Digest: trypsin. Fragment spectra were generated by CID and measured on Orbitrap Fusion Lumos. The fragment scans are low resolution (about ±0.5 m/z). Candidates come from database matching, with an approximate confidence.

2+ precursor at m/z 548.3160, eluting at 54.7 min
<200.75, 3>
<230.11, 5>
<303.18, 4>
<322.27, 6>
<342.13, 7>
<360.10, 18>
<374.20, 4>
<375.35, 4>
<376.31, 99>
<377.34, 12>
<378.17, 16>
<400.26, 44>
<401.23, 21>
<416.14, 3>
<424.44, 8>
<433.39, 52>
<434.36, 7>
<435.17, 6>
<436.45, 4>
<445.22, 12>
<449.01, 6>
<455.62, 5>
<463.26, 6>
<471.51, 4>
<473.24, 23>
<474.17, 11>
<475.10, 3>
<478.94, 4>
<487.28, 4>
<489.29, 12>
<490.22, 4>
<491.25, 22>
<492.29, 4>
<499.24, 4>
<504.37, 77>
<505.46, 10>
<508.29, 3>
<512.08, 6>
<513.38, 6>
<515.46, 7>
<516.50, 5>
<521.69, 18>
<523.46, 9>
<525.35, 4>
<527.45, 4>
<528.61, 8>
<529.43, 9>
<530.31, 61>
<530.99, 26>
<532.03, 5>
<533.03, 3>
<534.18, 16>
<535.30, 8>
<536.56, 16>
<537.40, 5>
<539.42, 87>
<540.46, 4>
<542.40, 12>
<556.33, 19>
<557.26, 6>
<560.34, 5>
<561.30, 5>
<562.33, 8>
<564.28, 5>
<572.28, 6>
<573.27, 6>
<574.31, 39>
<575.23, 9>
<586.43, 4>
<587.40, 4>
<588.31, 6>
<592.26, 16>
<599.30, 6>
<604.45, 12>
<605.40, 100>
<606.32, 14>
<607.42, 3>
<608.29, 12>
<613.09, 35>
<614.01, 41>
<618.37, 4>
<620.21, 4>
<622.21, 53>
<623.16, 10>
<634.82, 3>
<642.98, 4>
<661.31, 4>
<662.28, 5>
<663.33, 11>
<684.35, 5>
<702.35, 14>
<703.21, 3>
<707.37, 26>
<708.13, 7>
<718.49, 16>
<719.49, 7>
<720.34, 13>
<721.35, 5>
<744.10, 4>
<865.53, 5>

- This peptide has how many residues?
  7 residues.

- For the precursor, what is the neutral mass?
  The m/z less the proton mass (1.00728), all multiplied by 2, is 1094.617 Da.

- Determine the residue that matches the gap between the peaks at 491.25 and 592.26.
  The interval measures 101.01 and matches threonine (T), residue mass 101.05.

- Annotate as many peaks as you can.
  b3-H2O or y4^2 = 360.10, y1 = 376.31, y1 M+1 = 377.34, b3 = 378.17, y5^2 = 433.39, b4-H2O = 473.24, y2-NH3 = 487.28, b4 = 491.25, b4 M+1 = 492.29, y2 = 504.37, y2 M+1 = 505.46, precursor-H2O^2 = 539.42, b5-H2O = 574.31, b5-H2O M+1 = 575.23, y3-H2O = 587.40, b5 = 592.26, y3 = 605.40, y3 M+1 = 606.32, b6-H2O = 702.35, b6-H2O M+1 = 703.21, y4 = 718.49, y4 M+1 = 719.49, b6 = 720.34, b6 M+1 = 721.35, y5 = 865.53

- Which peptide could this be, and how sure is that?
  ETFLTQK[+229.1629]
Reliability: 0.98

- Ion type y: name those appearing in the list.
  y1, y2, y3, y4 and y5.

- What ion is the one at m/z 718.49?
  m/z 718.49: y4, the last 4 residues (LTQK), charge 1+.

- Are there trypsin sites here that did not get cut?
  No.